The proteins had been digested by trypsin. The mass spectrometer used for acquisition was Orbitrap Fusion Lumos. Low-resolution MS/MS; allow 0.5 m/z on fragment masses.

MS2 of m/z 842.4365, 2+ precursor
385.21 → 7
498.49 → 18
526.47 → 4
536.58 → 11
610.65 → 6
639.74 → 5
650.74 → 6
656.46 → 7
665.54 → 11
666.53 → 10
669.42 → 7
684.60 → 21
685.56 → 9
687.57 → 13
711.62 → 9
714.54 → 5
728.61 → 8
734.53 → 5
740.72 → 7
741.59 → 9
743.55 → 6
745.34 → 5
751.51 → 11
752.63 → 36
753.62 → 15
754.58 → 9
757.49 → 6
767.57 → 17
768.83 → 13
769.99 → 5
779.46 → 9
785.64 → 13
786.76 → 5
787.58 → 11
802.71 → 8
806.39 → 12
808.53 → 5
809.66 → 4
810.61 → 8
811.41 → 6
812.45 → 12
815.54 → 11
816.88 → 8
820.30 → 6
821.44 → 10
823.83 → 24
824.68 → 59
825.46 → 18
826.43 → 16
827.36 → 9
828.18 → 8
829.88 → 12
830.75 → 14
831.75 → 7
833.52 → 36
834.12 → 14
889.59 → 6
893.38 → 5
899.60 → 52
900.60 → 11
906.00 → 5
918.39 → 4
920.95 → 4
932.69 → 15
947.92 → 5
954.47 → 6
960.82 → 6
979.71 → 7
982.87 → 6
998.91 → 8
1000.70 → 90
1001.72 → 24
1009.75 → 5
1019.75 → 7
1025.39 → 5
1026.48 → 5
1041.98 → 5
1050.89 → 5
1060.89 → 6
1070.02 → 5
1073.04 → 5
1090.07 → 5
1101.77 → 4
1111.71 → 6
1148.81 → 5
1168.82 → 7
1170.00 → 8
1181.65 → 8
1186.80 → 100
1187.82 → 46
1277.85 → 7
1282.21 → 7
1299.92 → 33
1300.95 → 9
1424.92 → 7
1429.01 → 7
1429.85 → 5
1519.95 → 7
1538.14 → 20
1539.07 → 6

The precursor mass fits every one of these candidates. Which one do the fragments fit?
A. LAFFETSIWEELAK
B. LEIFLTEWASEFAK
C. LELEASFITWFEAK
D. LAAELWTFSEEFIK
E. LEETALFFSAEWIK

D (LAAELWTFSEEFIK). Ion types: b and y; matched: 2 for A, 3 for B, 3 for C, 20 for D and 4 for E.

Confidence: confident
Ions assigned:
536.58 y4
665.54 y5
752.63 y6
899.60 y7
1000.70 y8
1186.80 y9
1299.92 y10
1429.01 y11
498.49 b5
684.60 b6
785.64 b7
932.69 b8
1019.75 b9
1148.81 b10
1277.85 b11
1424.92 b12
734.53 y6-H2O
1168.82 y9-H2O
741.59 y12-H2O(2+)
767.57 b7-H2O
1519.95 b13-H2O
833.52 parent-H2O(2+)
685.56 b6 M+1
753.62 y6 M+1
786.76 b7 M+1
900.60 y7 M+1
1187.82 y9 M+1
1300.95 y10 M+1
1429.85 y11 M+1